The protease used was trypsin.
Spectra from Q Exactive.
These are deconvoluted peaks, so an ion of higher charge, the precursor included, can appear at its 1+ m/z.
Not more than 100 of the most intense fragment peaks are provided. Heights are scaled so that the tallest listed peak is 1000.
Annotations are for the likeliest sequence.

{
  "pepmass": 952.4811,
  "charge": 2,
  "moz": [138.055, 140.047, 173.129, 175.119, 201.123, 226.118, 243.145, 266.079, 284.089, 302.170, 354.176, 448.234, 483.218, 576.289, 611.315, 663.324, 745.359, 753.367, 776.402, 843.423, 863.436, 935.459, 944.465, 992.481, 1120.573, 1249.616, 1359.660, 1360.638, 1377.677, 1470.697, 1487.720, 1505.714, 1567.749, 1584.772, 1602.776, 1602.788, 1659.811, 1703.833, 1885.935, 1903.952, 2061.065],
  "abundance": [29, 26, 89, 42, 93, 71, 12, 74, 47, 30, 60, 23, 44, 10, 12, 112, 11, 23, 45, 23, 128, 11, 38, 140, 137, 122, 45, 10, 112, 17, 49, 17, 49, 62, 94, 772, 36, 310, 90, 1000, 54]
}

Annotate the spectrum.
a2 = 173.129, y1 = 175.119, b2 = 201.123, int PQ = 226.118, b3 = 302.170, int PQQ = 354.176, y3 = 448.234, int PQQE = 483.218, y4 = 576.289, int PQQEK = 611.315, y5 = 663.324, y12^2 = 753.367, y6 = 776.402, y14-H2O^2 = 843.423, y7 = 863.436, y8 = 992.481, y9 = 1120.573, y10 = 1249.616, y11-H2O = 1359.660, y11-NH3 = 1360.638, y11 = 1377.677, y12-H2O = 1487.720, y12 = 1505.714, y13-H2O = 1584.772, y13 = 1602.788, y14 = 1703.833, precursor = 1903.952

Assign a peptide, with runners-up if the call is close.
SITPQQEKESISQC(+57.02)IR - almost certain

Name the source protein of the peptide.
ATP synthase subunit b (NEMVEDRAFT_v1g203782, A7RXX3), residues 218 to 233.